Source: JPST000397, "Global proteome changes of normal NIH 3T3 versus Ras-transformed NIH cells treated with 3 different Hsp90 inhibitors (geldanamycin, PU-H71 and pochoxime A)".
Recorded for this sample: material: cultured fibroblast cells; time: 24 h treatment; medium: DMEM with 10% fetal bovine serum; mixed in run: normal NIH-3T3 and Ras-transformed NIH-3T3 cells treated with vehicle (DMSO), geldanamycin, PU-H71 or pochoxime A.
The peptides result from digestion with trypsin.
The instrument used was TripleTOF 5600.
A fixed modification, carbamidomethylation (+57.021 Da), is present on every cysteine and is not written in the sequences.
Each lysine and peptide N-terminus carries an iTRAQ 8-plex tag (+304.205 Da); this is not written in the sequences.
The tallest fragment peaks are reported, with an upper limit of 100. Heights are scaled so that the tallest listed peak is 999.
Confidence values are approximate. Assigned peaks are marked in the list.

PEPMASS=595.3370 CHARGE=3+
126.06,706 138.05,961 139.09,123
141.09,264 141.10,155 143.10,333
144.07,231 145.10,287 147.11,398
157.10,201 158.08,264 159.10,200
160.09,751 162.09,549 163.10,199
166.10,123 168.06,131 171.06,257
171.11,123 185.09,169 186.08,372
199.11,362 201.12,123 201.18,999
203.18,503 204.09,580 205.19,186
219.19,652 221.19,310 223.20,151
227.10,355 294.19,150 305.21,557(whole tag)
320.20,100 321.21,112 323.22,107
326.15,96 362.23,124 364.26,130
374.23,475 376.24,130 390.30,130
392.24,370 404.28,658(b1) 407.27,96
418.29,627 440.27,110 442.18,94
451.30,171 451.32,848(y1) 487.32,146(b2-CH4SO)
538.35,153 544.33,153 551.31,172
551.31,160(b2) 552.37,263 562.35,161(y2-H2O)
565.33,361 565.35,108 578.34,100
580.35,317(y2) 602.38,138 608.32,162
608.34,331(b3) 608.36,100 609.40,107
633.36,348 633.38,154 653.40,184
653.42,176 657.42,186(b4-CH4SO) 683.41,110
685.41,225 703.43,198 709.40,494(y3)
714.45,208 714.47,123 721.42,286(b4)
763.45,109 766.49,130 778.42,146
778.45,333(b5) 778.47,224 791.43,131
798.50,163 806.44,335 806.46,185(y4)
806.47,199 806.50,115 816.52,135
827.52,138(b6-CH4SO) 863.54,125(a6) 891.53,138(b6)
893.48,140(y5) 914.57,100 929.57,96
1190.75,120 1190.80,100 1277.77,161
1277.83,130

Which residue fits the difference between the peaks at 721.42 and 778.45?
Taking the difference yields 57.03, in agreement with glycine (G), residue mass 57.02.

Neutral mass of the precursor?
1782.989 Da. Working: subtract the proton mass 1.00728 from the m/z, then multiply by 3.

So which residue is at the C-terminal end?
That is lysine (K).

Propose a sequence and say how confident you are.
VM[Oxidation]GLGLSPEEK - secure

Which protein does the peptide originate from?
Apoptosis-inducing factor 1, mitochondrial (Aifm1, Q9Z0X1), residues 98 to 108.

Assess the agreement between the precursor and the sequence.
Calculated m/z: 595.3410; error: -6.7 ppm.